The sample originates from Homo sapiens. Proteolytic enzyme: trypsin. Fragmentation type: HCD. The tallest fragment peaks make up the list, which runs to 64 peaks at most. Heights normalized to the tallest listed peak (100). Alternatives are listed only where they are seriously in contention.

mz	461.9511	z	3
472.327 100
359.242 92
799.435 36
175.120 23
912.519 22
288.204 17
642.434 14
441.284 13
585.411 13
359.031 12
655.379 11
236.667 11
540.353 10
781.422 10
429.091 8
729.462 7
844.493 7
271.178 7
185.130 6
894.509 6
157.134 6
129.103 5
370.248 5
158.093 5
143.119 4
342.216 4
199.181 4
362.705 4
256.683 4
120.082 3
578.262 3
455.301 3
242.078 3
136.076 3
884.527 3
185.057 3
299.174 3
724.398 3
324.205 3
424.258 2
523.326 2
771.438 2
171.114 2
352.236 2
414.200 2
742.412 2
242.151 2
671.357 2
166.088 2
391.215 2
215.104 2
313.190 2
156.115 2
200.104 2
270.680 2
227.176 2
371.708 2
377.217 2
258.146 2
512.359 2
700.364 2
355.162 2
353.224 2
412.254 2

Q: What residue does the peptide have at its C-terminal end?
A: Arginine, R.

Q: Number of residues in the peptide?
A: Residues: 13.

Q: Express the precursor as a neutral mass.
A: 1382.831 Da [(m/z − 1.00728) × 3].

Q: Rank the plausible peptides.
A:
* KLQAVDSGLIALR | very high

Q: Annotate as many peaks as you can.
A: 472.327 (y4), 359.242 (y3), 799.435 (b8), 175.120 (y1), 912.519 (b9), 288.204 (y2), 642.434 (y6), 441.284 (b4), 585.411 (y5), 655.379 (b6), 236.667 (y4^2+), 540.353 (b5), 781.422 (b8-18), 729.462 (y7), 844.493 (y8), 271.178 (y2-17), 185.130 (internal-IA), 894.509 (b9-18), 157.134 (internal-IA-28), 370.248 (b3), 158.093 (y1-17), 143.119 (internal-AV-28), 342.216 (y3-17), 199.181 (internal-LI-28), 362.705 (b7-18^2+), 455.301 (y4-17), 884.527 (a9), 299.174 (internal-QAV), 724.398 (b7-18), 424.258 (b4-17), 523.326 (b5-17), 771.438 (a8), 171.114 (internal-AV), 352.236 (b3-18), 414.200 (internal-QAVD), 742.412 (b7), 242.151 (internal-LQ), 391.215 (b8-18^2+), 215.104 (internal-VD), 313.190 (internal-LQA), 200.104 (internal-QA), 270.680 (b5^2+), 227.176 (internal-LI), 371.708 (b7^2+), 258.146 (internal-SGL), 512.359 (a5), 353.224 (b3-17), 412.254 (internal-LQAV)